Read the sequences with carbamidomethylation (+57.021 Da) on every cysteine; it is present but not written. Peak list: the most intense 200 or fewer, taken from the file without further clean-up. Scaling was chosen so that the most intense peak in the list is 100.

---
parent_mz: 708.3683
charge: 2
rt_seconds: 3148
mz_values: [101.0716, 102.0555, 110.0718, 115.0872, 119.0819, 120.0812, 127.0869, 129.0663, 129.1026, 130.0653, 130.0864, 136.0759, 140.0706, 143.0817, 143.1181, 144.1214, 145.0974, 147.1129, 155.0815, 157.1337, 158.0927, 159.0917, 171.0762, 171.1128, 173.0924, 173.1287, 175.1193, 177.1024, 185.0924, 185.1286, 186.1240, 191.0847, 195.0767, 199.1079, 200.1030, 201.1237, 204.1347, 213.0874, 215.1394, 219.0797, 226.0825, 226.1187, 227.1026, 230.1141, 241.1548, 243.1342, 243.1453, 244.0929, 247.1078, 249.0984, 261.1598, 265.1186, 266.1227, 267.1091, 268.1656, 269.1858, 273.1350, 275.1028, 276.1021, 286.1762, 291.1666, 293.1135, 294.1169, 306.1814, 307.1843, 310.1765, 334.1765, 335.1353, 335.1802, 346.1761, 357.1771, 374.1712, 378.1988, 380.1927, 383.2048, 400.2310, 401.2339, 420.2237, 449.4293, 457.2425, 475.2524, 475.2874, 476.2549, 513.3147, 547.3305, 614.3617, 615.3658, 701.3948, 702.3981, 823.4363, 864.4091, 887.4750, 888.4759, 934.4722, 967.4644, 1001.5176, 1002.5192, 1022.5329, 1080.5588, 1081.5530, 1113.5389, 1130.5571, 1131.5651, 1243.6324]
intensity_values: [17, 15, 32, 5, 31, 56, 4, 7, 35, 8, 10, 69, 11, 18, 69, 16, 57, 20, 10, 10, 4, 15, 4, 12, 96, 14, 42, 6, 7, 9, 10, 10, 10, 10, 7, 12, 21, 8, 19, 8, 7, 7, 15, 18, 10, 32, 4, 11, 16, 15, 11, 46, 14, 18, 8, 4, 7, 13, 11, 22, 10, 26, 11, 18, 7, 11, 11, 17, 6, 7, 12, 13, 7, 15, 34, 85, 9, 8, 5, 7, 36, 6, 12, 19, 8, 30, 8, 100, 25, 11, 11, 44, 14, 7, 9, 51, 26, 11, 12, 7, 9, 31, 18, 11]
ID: TALENWSTLPGAR
How sure: 99%
Runners-up: none found
Theoretical neutral mass: 1414.7205 Da | Protein match: Aldehyde dehydrogenase family 16 member A1 (ALDH16A1, A0A9L0TI87) | Residues: 112-124 | Organism: Equus caballus | Order taken from the database: T1-A2, P10-A12
Marked peaks: 175.1193 = y1, 400.2310 = y4, 513.3147 = y5, 614.3617 = y6, 701.3948 = y7, 887.4750 = y8, 1001.5176 = y9, 1130.5571 = y10, 173.0924 = b2, 286.1762 = b3, 158.0927 = y1-17, 383.2048 = y4-17, 155.0815 = b2-18, 268.1656 = b3-18, 145.0974 = a2, 226.1187 = int. PGA, 357.1771 = int. LEN, 102.0555 = Imm-E, 159.0917 = Imm-W, 401.2339 = y4+i, 615.3658 = y6+i, 702.3981 = y7+i, 888.4759 = y8+i, 1002.5192 = y9+i, 1131.5651 = y10+i
Probably co-isolated: TQSMGLGSDGFTDSHHFGVPEYPSSGK (4+, m/z 707.07): 147.1129 = y1, 204.1347 = y2, 230.1141 = b2, 291.1666 = y3, 378.1988 = y4, 475.2524 = y5, 864.4091 = y8

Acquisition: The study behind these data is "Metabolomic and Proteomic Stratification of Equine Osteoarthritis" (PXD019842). Taxonomy: Equus caballus. Proteolysis: trypsin. The spectra were recorded on Q Exactive.